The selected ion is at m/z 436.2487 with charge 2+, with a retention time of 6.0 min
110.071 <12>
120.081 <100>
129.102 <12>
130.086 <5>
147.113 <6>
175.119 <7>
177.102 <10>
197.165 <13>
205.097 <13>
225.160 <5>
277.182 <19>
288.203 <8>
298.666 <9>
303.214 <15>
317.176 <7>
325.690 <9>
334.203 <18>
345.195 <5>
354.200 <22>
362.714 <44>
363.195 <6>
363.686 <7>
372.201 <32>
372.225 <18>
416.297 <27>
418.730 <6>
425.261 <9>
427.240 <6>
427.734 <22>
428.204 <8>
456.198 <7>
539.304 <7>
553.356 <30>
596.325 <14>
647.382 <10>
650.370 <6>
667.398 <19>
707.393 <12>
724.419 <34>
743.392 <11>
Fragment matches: [(110.071, "imm H"), (120.081, "imm F"), (129.102, "y1-H2O"), (130.086, "y1-NH3"), (147.113, "y1"), (177.102, "a2"), (205.097, "b2"), (277.182, "y4²⁺"), (303.214, "y2"), (325.690, "y5-NH3²⁺"), (334.203, "y5²⁺"), (354.200, "y6-NH3²⁺"), (362.714, "y6²⁺"), (363.195, "b6²⁺"), (416.297, "y3"), (427.240, "precursor-H2O²⁺"), (427.734, "precursor-NH3²⁺"), (428.204, "a4"), (456.198, "b4"), (553.356, "y4"), (650.370, "y5-NH3"), (667.398, "y5"), (707.393, "y6-NH3"), (724.419, "y6")]
Top candidate: FGNHIRK
Est. probability: 99%
Modifications: none; Error: +0.5 ppm; Intensity explained: 74%; Protein match: Carnitine O-palmitoyltransferase 1, muscle isoform (CPT1B, Q92523); Residues: 750-756

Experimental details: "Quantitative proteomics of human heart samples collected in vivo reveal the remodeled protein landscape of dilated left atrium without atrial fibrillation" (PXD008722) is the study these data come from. Source organism: Homo sapiens. The sample: material: right atrium biopsy; clinical group: mitral valve regurgitation; fraction: 11. Enzyme: trypsin. Fragmentation was carried out by HCD, with Q Exactive as the instrument.